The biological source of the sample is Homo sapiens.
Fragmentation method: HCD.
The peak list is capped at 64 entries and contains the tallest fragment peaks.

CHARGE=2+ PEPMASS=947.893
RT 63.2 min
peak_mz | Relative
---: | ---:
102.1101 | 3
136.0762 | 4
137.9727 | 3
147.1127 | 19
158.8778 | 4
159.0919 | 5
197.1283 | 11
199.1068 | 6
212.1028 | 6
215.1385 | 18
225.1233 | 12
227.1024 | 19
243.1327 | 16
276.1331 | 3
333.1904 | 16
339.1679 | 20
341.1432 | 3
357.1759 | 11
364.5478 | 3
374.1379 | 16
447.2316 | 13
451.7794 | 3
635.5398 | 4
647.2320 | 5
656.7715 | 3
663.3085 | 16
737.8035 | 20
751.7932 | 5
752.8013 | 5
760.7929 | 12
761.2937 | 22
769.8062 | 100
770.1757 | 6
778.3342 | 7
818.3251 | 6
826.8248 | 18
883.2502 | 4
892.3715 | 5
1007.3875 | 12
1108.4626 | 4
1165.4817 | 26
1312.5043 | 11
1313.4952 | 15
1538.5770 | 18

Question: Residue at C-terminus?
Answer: Lysine, written K.

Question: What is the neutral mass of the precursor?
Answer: 1893.771 Da, calculated as (m/z − 1.00728) × 2.

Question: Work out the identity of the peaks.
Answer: 147.1127 [y(1) +K], 333.1904 [y(2) +W], 447.2316 [y(3) +N], 663.3085 [y(5) +SE], 778.3342 [y(6) +D], 892.3715 [y(7) +N], 1007.3875 [y(8) +D], 1108.4626 [y(9) +T], 1165.4817 [y(10) +G], 1312.5043 [y(11) +M[Oxidation]], 1538.5770 [y(13) +PE], 769.8062 [y(13)^2+], 826.8248 [y(14)^2+ +N], 243.1327 [b(2) +EL], 357.1759 [b(3) +N], 737.8035 [y(13)-CH4SO^2+], 760.7929 [y(13)-H2O^2+], 761.2937 [y(13)-NH3^2+], 818.3251 [y(14)-NH3^2+], 225.1233 [b(2)-H2O], 339.1679 [b(3)-H2O], 215.1385 [a(2)], 199.1068 [PE-CO internal], 212.1028 [NP internal], 227.1024 [PE internal], 341.1432 [NPE internal], 374.1379 [PEM[Oxidation] internal], 647.2320 [PEM[Oxidation]GTD internal], 159.0919 [immonium W]

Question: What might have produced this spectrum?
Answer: ELNPEM[Oxidation]GTDNDSENWK
Certainty: 0.99

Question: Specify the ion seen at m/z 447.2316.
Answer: Peak m/z 447.2316 -> y(3): the last 3 residues (NWK), charge 1+.

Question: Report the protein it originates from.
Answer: L-lactate dehydrogenase B chain (LDHB, P07195), residues 214 to 229.